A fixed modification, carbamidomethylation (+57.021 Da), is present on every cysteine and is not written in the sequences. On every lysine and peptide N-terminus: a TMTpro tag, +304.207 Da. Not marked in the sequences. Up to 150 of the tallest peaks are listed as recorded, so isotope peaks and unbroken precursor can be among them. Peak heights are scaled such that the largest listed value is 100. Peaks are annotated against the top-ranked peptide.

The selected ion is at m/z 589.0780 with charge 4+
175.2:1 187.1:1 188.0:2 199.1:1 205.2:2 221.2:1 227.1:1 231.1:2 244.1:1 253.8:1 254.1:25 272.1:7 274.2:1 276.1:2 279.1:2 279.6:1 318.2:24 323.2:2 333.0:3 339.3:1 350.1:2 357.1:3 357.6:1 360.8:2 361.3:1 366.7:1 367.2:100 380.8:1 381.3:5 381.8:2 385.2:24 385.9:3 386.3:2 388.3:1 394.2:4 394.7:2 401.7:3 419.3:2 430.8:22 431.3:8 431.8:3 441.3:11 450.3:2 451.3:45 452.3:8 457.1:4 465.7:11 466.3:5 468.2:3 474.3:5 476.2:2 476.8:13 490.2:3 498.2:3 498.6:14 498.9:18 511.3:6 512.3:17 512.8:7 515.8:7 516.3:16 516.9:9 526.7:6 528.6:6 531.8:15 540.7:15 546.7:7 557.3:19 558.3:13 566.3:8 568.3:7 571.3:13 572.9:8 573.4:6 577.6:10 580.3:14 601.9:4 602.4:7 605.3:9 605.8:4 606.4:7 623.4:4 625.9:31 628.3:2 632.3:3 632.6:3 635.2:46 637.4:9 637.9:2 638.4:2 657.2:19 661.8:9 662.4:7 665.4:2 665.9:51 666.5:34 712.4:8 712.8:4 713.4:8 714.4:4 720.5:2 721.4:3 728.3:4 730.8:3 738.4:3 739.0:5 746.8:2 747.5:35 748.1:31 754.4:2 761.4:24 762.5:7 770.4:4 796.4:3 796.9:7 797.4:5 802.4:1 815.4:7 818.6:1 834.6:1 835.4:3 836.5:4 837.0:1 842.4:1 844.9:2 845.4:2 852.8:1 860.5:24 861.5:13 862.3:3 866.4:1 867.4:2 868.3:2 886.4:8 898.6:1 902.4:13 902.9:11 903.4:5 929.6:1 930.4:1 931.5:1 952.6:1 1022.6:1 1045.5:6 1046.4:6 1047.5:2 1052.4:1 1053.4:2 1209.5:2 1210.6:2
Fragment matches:
451.3	y1
465.7	y5++
572.9	y7++
637.4	y8++
665.9	y9++
747.5	y10++
498.9	y10+++
632.3	b3
761.4	b4
860.5	b5
430.8	b5++
540.7	b7++
605.3	b8++
661.8	b9++
516.3	y6++ or b2-NH3
531.8	y11+++ or b7-H2O++
452.3	y1 iso1
762.5	b4 iso1
Candidate peptides:
1) LDVEVYGEITQHDVK	firm, 99%
PTMs: only the fixed ones
Molecular formula: C93[13C]14H171N21[15N]4O33
Error: +0.3 ppm
Bonds covered: 9 of 14
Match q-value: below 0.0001
Precursor neutral mass: 2352.283 Da

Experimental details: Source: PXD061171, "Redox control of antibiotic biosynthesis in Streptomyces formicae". Sample species: Streptomyces formicae. Recorded for this sample: material: whole-cell biomass; medium: SFM agar; time: 5 days growth. Enzyme: trypsin. Instrument: Orbitrap Eclipse, CID. Fragment m/z values are accurate only to about 0.5.